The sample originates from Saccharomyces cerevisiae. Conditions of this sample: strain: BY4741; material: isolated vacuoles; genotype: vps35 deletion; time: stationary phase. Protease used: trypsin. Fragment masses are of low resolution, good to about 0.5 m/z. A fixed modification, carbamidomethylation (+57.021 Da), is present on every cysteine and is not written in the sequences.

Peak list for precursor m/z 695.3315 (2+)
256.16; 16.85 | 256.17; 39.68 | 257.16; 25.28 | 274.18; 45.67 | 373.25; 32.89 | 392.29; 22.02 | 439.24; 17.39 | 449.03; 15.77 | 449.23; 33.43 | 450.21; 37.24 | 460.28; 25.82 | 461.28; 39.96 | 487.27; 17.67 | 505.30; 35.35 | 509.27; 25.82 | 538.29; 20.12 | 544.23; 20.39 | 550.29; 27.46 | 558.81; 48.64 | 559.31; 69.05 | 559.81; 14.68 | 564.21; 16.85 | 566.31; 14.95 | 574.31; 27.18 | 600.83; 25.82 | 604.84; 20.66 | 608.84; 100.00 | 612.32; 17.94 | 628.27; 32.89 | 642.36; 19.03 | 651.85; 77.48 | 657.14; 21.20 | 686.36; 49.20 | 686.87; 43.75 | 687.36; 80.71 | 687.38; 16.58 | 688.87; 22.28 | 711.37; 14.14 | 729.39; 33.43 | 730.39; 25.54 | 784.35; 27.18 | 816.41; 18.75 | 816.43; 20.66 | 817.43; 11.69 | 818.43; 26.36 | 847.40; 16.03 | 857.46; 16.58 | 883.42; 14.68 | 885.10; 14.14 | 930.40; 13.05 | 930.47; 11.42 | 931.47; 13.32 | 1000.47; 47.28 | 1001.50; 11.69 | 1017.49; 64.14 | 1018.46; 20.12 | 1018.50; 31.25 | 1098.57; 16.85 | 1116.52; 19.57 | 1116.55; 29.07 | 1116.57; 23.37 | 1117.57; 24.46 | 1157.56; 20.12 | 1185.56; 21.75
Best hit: SSVVSNSSHN(deam)GVSK
Match probability: 95%
Modifications: deamidation on N10
Elemental formula: C55H92N18O24
Monoisotopic mass: 1388.6532 Da
Mass error: -3.4 ppm
Intensity explained: 41%
Cleavages seen: 9 of 13
From protein: GTPase-activating protein BEM2/IPL2 (BEM2, P39960)
Protein positions: 1819-1832
Protein's organism: Saccharomyces cerevisiae
Residues whose order the peaks leave open: S2-V3, G11-K14
Identified fragments:
256.17 → b3-18
274.18 → b3
373.25 → b4
460.28 → b5
487.27 → y5-18
505.30 → y5
509.27 → y10^2+
558.81 → y11^2+
574.31 → b6
642.36 → y6
651.85 → y13^2+
686.36 → prec-18^2+
711.37 → y7-18
729.39 → y7
816.43 → y8
817.43 → y8 M+1
857.46 → a9
930.40 → y9
1000.47 → b10
1001.50 → b10 M+1
1017.49 → y10
1018.46 → y10 M+1
1098.57 → y11-18
1116.55 → y11